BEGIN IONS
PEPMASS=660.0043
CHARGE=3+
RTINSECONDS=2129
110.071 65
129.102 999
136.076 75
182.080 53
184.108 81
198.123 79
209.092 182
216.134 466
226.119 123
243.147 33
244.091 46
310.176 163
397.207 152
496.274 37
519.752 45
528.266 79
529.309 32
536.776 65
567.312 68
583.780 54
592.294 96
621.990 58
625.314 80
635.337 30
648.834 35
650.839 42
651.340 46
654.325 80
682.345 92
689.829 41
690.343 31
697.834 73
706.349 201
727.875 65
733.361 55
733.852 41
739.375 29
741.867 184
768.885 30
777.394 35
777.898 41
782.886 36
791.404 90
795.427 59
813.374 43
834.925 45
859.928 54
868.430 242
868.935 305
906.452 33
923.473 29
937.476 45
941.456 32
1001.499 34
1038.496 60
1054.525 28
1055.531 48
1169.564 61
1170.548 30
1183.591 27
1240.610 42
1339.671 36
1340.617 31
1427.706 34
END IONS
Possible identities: {"NKGERLNQDQLDAVSKY": "almost certain"}
Modifications: none
Chemical formula: C83H136N26O30
Error: -0.3 ppm
Backbone bonds with an ion: 12 of 16
Measured neutral mass: 1976.991 Da
Residues whose order the peaks leave open: G3-N7
Fragment ions:
216.134 int(SK)
868.935 y15++ iso1
868.430 y15++
706.349 b12++
741.867 b13++
310.176 y2
397.207 y3
226.119 b2-NH3
592.294 b10++
682.345 y6
791.404 b14++
654.325 precursor-NH3+++
528.266 b9++
198.123 int(SK-H2O)
136.076 imm Y
697.834 b12-NH3++
567.312 y5
1038.496 y9
795.427 y7
621.990 y16+++
733.361 b13-NH3++
583.780 y10++
859.928 y15-NH3++
182.080 y1
1055.531 b9
244.091 int(QD)
834.925 b15++
519.752 y9++
496.274 y4
782.886 b14-NH3++
648.834 b11++
906.452 y8-NH3
243.147 b2
923.473 y8
1183.591 b10

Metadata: Organism(s): Homo sapiens. Fragmentation method: HCD.